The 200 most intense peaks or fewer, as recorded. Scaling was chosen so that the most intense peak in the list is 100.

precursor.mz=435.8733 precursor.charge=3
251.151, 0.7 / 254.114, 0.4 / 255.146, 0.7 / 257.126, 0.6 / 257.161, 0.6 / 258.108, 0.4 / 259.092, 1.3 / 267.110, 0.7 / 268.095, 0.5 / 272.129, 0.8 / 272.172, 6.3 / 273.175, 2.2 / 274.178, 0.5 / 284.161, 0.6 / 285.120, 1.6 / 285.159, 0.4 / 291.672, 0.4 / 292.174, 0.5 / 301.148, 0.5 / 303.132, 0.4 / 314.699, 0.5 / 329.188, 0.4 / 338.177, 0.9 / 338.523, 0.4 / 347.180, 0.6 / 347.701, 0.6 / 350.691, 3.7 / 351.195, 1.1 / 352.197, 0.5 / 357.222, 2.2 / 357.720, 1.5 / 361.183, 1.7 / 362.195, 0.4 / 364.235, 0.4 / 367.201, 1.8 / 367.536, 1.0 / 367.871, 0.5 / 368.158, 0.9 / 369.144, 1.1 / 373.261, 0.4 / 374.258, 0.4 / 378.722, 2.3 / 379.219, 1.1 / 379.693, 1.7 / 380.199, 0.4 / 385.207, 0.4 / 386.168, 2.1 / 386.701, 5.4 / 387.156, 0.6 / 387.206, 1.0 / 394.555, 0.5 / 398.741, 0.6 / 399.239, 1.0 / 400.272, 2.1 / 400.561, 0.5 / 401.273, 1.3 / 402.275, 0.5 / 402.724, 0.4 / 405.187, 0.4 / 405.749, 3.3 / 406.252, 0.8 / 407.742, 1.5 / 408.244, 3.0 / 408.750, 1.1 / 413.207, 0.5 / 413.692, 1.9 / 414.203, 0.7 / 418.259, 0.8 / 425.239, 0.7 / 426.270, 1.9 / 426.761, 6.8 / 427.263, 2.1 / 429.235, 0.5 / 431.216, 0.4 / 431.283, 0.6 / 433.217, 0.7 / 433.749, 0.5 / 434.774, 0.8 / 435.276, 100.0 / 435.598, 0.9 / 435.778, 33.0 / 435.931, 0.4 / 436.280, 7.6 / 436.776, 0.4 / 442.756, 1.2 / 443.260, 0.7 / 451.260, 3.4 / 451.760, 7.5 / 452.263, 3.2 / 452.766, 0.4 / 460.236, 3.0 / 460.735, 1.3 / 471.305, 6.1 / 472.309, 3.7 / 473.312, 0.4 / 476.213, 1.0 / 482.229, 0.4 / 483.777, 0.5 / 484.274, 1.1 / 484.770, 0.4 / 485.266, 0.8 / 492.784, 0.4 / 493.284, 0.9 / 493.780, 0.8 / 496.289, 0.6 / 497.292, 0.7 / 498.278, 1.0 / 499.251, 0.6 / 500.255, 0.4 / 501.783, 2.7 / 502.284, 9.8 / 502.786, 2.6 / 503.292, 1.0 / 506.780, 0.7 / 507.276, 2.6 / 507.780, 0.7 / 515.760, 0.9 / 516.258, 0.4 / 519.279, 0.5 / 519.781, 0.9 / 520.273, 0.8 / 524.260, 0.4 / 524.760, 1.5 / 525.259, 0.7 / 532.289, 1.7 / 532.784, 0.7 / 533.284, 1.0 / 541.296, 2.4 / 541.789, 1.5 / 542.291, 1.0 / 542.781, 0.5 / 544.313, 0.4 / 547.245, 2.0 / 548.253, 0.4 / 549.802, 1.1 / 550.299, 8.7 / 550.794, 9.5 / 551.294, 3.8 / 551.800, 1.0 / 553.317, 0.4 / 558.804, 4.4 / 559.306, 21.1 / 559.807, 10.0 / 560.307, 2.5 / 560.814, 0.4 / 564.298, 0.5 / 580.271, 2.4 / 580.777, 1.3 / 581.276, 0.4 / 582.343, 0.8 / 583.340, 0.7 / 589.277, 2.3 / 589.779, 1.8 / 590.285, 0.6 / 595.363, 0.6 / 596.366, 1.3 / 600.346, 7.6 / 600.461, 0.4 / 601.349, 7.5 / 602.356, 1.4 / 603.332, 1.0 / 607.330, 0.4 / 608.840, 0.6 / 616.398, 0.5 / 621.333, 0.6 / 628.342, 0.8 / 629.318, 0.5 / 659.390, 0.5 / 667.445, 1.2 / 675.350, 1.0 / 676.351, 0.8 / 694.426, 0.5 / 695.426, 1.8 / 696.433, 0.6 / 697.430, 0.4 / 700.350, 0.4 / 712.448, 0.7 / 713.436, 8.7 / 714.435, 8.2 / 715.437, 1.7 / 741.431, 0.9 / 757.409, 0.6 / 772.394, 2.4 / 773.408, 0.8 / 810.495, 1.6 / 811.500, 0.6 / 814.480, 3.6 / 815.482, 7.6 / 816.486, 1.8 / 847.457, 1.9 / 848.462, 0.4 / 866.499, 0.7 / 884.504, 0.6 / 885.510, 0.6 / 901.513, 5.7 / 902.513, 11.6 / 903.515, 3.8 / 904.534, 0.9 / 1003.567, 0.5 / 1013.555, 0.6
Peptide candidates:
1) GAEEFPKAN[Deamidated]GER [0.90]
Calculated mass: 1304.5997 Da; Share of listed intensity explained: 7%; Bonds covered: 8 of 11; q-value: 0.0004; Protein: Dipeptidyl-peptidase (MXAN_3774, Q1D5W7); Residues: 410-421; Neutral mass: 1304.598 Da; Order not fixed by the main ion series: G1-A2, G10-R12
Peak annotations: y3 +GER at 361.183; y4 +N[Deamidated] at 476.213; y5 +A at 547.245; y6 +K at 675.350; y6^2 at 338.177; y7 +P at 772.394; y7^2 at 386.701; y8^2 +F at 460.236; y9^2 +E at 524.760; y10^2 +E at 589.277; b3 +GAE at 258.108; b4 +E at 387.156; y9-H2O^2 at 515.760; y10-H2O^2 at 580.271; b4-H2O at 369.144; y7^2 isotope at 387.206; y8^2 isotope at 460.735; y9-H2O^2 isotope at 516.258; y9^2 isotope at 525.259; y5 isotope at 548.253; y10-H2O^2 isotope at 580.777; y10-H2O^2 2nd isotope at 581.276; y10^2 isotope at 589.779; y10^2 2nd isotope at 590.285; y6 isotope at 676.351

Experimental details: The sample derives from Myxococcus xanthus DK 1622. The sample: strain: DK1622 background; material: cells. Protease for the digest: trypsin. Instrument and fragmentation method: Orbitrap Exploris 480, HCD.